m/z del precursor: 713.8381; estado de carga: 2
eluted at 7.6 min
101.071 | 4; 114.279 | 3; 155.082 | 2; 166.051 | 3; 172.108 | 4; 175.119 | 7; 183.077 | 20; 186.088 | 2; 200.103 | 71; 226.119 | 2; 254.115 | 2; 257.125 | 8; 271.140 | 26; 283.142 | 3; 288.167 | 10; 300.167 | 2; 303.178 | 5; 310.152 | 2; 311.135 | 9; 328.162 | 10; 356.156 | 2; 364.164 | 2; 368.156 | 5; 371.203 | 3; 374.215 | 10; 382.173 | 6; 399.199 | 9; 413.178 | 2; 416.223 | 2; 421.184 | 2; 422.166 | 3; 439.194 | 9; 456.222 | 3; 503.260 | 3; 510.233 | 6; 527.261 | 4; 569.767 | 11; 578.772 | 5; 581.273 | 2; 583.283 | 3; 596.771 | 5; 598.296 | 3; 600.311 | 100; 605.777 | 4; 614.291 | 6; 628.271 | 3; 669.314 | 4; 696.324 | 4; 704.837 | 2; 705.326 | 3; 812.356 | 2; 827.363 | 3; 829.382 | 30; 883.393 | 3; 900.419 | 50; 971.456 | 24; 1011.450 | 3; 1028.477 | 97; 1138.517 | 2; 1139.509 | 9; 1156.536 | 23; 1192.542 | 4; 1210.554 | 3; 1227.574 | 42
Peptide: AQAQGAANDPEAQR (near certain, 99%)
Chemical formula: C56H91N21O23
Monoisotopic mass: 1425.6597 Da
Intensity explained: 90%
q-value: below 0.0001
Taxon: Methanococcus maripaludis
Stretches of unproven order: A1-Q2, N8-D9
Explained peaks:
101.071 | 4 (imm. Q); 114.279 | 3 (?); 155.082 | 2 (?); 166.051 | 3 (?); 172.108 | 4 (a(2)); 175.119 | 7 (y(1)); 183.077 | 20 (b(2)-NH3); 186.088 | 2 (int QG); 200.103 | 71 (b(2)); 226.119 | 2 (?); 254.115 | 2 (b(3)-NH3); 257.125 | 8 (int AQG); 271.140 | 26 (b(3)); 283.142 | 3 (?); 288.167 | 10 (?); 300.167 | 2 (?); 303.178 | 5 (y(2)); 310.152 | 2 (?); 311.135 | 9 (?); 328.162 | 10 (int QAQ); 356.156 | 2 (?); 364.164 | 2 (?); 368.156 | 5 (?); 371.203 | 3 (a(4)); 374.215 | 10 (y(3)); 382.173 | 6 (b(4)-NH3); 399.199 | 9 (b(4)); 413.178 | 2 (?); 416.223 | 2 (?); 421.184 | 2 (?); 422.166 | 3 (?); 439.194 | 9 (b(5)-NH3); 456.222 | 3 (b(5)); 503.260 | 3 (y(4)); 510.233 | 6 (b(6)-NH3); 527.261 | 4 (b(6)); 569.767 | 11 (y(11)-H2O²⁺); 578.772 | 5 (y(11)²⁺); 581.273 | 2 (b(7)-NH3); 583.283 | 3 (y(5)-NH3); 596.771 | 5 (?); 598.296 | 3 (b(7)); 600.311 | 100 (y(5)); 605.777 | 4 (y(12)-NH3²⁺); 614.291 | 6 (y(12)²⁺); 628.271 | 3 (?); 669.314 | 4 (y(13)-H2O²⁺); 696.324 | 4 (?); 704.837 | 2 (p-H2O²⁺); 705.326 | 3 (p-NH3²⁺); 812.356 | 2 (y(7)-NH3); 827.363 | 3 (b(9)); 829.382 | 30 (y(7)); 883.393 | 3 (y(8)-NH3); 900.419 | 50 (y(8)); 971.456 | 24 (y(9)); 1011.450 | 3 (y(10)-NH3); 1028.477 | 97 (y(10)); 1138.517 | 2 (y(11)-H2O); 1139.509 | 9 (y(11)-NH3); 1156.536 | 23 (y(11)); 1192.542 | 4 (?); 1210.554 | 3 (y(12)-NH3); 1227.574 | 42 (y(12))

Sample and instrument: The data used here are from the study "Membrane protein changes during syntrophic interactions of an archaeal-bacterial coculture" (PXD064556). Species in the dataset: Nitratidesulfovibrio vulgaris str. Hildenborough and Methanococcus maripaludis S2. The sample: treatment: monoculture; material: whole cells; medium: CCMA medium, anaerobic, 37 °C; time: stationary phase. Proteolytic enzyme: trypsin. Fragmentation by HCD; spectra measured on Orbitrap Exploris 480.